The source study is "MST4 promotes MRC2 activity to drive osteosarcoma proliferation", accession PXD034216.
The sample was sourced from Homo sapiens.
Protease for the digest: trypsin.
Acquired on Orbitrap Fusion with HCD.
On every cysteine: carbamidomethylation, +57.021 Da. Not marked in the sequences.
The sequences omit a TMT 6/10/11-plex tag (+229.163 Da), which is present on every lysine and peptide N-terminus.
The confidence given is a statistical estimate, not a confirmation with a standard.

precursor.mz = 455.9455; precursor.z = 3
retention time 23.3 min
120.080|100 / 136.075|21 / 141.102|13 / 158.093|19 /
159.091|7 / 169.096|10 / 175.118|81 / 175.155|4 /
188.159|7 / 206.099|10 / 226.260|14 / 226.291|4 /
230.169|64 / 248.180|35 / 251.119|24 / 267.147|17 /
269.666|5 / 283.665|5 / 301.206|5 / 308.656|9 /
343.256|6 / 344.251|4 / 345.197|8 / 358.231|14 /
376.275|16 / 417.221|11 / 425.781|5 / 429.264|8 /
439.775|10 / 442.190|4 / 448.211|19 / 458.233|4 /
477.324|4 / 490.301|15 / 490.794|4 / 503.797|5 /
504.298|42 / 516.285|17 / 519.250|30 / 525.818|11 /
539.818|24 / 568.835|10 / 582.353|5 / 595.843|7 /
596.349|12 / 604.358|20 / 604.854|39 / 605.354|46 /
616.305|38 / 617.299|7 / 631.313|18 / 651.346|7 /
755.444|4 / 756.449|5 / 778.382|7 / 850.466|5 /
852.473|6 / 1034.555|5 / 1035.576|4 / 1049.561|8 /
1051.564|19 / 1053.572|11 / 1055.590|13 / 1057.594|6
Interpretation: QKYEALR
Assignment confidence: very high, 98%
Mods: only the fixed ones
Calculated mass: 1364.8182 Da
Bond coverage: 6 of 6
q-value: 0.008
Source protein: Spliceosome-associated protein CWC27 homolog (CWC27, Q6UX04)
Protein positions: 365-371
Precursor neutral mass: 1364.815 Da
Order not fixed by the main ion series: none
Interpreted peaks:
175.118  y1
230.169  intact tag
504.298  b4^2
539.818  b5^2
136.075  imm. Y
158.093  y1-17
358.231  b1
596.349  b6^2
439.775  b3^2
651.346  y5